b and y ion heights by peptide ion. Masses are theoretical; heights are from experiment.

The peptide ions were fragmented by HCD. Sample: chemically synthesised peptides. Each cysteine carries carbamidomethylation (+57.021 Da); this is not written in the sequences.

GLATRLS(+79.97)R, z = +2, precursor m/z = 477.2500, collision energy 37
171.113 | 100 b2; 175.119 | 27 y1;
242.150 | 25 b3; 499.299 | 21 b5;
612.383 | 3 b6; 783.387 | 2 y6

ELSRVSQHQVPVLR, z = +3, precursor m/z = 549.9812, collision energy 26
424.759 | 22 y7^2; 469.246 | 33 b8^2;
484.324 | 89 y4; 533.275 | 100 b9^2;
582.810 | 78 b10^2; 583.393 | 56 y5;
703.405 | 11 y12^2; 711.451 | 33 y6;
800.426 | 22 b7; 937.485 | 11 b8

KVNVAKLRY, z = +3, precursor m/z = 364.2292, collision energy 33
182.081 | 3 y1; 228.171 | 4 b2;
290.184 | 4 y4^2; 325.703 | 9 y5^2;
338.182 | 20 y2; 342.214 | 13 b3;
375.237 | 12 y6^2; 432.259 | 23 y7^2;
441.282 | 11 b4; 451.266 | 100 y3;
481.793 | 20 y8^2; 512.319 | 1 b5;
579.361 | 94 y4; 650.398 | 99 y5;
749.467 | 27 y6; 863.510 | 16 y7

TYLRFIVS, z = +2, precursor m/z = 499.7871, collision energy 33
106.050 | 20 y1; 205.118 | 17 y2;
265.118 | 30 b2; 267.655 | 2 b4^2;
341.190 | 4 b5^2; 378.202 | 5 b3;
534.303 | 19 b4; 621.372 | 40 y5;
681.372 | 43 b5; 734.456 | 100 y6;
794.456 | 76 b6; 893.524 | 15 b7;
897.519 | 9 y7

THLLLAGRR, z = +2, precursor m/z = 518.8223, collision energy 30
175.119 | 76 y1; 239.114 | 100 b2;
352.198 | 75 b3; 388.242 | 8 y3;
399.769 | 16 y7^2; 459.279 | 21 y4;
465.282 | 18 b4; 468.299 | 26 y8^2;
572.363 | 29 y5; 578.366 | 6 b5;
649.403 | 5 b6; 685.447 | 43 y6;
798.531 | 36 y7; 862.526 | 23 b8

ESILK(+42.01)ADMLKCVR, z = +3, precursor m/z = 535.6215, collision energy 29
175.119 | 3 y1; 217.082 | 4 b2;
330.166 | 1 b3; 403.722 | 7 y6^2;
434.218 | 7 y3; 461.236 | 10 y7^2;
496.754 | 60 y8^2; 562.313 | 9 y4;
581.807 | 100 y9^2; 638.349 | 69 y10^2;
675.397 | 5 y5; 694.891 | 13 y11^2;
738.407 | 6 y12^2; 806.438 | 5 y6;
921.464 | 7 y7; 992.502 | 11 y8;
1162.607 | 1 y9

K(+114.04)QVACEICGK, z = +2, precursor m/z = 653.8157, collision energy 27
147.113 | 3 y1; 204.134 | 17 y2;
364.165 | 37 y3; 371.204 | 29 b2;
470.272 | 35 b3; 477.249 | 11 y4;
541.309 | 11 b4; 606.292 | 10 y5;
701.340 | 5 b5; 766.322 | 28 y6;
830.383 | 10 b6; 837.359 | 77 y7;
936.428 | 100 y8; 943.467 | 17 b7;
1064.486 | 17 y9; 1103.497 | 10 b8;
1160.519 | 3 b9

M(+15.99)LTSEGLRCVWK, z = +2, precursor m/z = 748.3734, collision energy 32
147.113 | 12 y1; 261.127 | 19 b2;
333.192 | 18 y2; 362.174 | 6 b3;
524.274 | 1 y8^2; 532.747 | 3 b9^2;
567.790 | 3 y9^2; 592.291 | 2 y4;
618.314 | 11 y10^2; 674.856 | 3 y11^2;
748.392 | 100 y5; 861.476 | 2 y6;
904.456 | 2 b8; 918.498 | 13 y7;
1047.540 | 6 y8; 1064.486 | 2 b9;
1134.572 | 17 y9; 1163.555 | 9 b10;
1235.620 | 23 y10; 1348.704 | 2 y11;
1349.634 | 5 b11

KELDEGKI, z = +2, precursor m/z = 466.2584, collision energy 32
132.102 | 42 y1; 260.197 | 53 y2;
317.218 | 63 y3; 446.261 | 63 y4;
486.256 | 63 b4; 561.288 | 58 y5;
615.298 | 63 b5; 672.320 | 84 b6;
674.372 | 100 y6; 800.415 | 74 b7;
803.415 | 84 y7

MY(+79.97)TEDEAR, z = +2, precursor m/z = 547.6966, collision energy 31
175.119 | 12 y1; 246.156 | 25 y2;
375.077 | 44 b2; 375.199 | 21 y3;
476.125 | 8 b3; 490.226 | 19 y4;
605.168 | 2 b4; 619.268 | 25 y5;
720.316 | 100 y6; 963.346 | 62 y7